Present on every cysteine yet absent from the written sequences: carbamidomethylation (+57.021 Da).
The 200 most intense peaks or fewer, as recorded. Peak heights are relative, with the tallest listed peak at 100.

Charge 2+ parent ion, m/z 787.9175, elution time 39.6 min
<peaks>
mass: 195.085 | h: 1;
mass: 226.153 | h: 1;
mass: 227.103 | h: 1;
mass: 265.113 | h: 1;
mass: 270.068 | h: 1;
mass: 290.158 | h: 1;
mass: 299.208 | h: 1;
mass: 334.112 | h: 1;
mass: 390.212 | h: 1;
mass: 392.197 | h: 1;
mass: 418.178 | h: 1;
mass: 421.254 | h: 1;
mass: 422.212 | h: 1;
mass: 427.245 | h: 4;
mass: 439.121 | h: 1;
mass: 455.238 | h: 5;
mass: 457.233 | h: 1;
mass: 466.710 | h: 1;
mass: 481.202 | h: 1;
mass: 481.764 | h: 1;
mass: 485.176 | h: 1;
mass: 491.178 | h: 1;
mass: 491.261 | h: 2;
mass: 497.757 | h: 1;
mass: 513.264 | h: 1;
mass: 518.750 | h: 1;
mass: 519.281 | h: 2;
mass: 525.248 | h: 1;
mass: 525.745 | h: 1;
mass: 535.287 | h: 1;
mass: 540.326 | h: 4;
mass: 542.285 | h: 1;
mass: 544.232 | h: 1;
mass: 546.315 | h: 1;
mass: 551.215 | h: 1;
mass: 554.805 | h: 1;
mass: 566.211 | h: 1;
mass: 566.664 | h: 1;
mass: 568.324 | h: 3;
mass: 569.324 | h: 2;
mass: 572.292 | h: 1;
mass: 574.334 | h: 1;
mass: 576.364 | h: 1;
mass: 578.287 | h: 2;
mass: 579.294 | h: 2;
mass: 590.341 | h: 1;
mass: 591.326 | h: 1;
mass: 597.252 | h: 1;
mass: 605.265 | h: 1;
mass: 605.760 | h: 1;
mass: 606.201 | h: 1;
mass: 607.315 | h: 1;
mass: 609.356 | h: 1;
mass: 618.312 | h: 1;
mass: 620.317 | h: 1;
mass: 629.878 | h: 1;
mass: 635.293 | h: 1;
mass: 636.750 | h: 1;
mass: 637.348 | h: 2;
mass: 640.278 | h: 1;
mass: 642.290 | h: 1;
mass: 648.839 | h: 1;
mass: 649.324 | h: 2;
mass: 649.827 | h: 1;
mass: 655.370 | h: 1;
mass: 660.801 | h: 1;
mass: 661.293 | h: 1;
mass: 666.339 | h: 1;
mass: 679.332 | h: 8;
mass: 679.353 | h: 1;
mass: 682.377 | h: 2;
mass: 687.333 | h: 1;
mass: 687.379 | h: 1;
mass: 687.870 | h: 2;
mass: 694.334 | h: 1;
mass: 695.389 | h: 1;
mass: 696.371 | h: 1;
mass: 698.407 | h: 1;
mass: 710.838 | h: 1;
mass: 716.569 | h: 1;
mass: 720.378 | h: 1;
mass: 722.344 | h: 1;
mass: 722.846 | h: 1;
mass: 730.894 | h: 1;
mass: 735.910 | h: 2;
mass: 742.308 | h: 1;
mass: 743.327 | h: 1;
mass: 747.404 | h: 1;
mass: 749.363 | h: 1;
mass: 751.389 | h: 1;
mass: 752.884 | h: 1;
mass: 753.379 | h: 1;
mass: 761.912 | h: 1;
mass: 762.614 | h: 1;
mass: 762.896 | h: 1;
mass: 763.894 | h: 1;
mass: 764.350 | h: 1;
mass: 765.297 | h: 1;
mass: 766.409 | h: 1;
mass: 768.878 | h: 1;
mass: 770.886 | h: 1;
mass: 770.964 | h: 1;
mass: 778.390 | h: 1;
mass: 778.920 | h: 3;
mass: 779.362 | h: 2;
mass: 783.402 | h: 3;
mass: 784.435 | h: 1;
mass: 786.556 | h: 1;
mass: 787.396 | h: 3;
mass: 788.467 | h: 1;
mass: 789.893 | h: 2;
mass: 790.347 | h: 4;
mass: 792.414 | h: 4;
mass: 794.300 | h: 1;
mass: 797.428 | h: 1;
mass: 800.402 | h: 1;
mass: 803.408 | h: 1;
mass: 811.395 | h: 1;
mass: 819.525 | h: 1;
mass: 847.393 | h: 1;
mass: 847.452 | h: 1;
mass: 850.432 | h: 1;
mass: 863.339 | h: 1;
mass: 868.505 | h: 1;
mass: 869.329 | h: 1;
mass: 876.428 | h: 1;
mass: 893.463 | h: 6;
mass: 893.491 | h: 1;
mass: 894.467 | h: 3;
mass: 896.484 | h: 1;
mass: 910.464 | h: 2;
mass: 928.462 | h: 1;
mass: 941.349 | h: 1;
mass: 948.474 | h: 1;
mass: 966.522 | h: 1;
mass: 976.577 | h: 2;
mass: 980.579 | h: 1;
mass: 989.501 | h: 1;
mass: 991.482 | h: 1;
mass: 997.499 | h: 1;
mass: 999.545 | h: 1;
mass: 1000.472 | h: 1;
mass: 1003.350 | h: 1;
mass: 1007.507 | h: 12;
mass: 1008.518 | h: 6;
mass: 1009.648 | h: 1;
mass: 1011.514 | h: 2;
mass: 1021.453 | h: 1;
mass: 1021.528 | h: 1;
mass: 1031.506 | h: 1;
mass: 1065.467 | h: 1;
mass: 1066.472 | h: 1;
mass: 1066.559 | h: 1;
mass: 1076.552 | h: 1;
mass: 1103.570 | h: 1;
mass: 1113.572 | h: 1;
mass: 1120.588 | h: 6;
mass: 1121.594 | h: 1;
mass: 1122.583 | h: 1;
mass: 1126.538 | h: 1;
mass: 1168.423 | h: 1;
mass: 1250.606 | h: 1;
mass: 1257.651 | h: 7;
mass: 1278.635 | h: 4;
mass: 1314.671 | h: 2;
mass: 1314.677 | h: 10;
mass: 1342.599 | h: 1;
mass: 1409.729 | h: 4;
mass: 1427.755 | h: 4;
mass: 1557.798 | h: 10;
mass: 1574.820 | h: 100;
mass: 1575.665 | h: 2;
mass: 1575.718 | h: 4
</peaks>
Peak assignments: y3 +SQR 390.212, y4 +T 491.261, y5 +S 578.287, y6 +T 679.332, y7 +L 792.414, y8 +T 893.463, y9 +N 1007.507, y10 +L 1120.588, y11 +H 1257.651, y12 +G 1314.677, y13 +L 1427.755, b4 455.238, b5 +L 568.324, b7 +NT 783.402, b8 +L 896.484, y8-NH3 876.428, y9-H2O 989.501, y10-NH3 1103.570, y11-H2O++ 620.317, y12-H2O++ 648.839, y12-NH3++ 649.324, y13-H2O 1409.729, b10-H2O 1066.559, a4 427.245, a5 540.326, a8 868.505, precursor-H2O++ 778.920, precursor 1574.820, int(LGHL) 421.254, int(GHLN) 422.212, b5 M+1 569.324, y12-NH3++ M+1 649.827, y8 M+1 894.467, y9 M+1 1008.518, y10 M+1 1121.594
Plausible peptides:
  FLGHLNTLTSTSQR [almost certain]
Mods: none
Elemental formula: C68H111N21O22
Calculated mass: 1573.8213 Da
Mass error: -0.5 ppm
Share of listed intensity explained: 62%
Backbone bonds with an ion: 11 of 13

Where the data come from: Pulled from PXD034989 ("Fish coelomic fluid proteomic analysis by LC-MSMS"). Proteins were cut into peptides with trypsin. The peptides were measured on timsTOF Pro.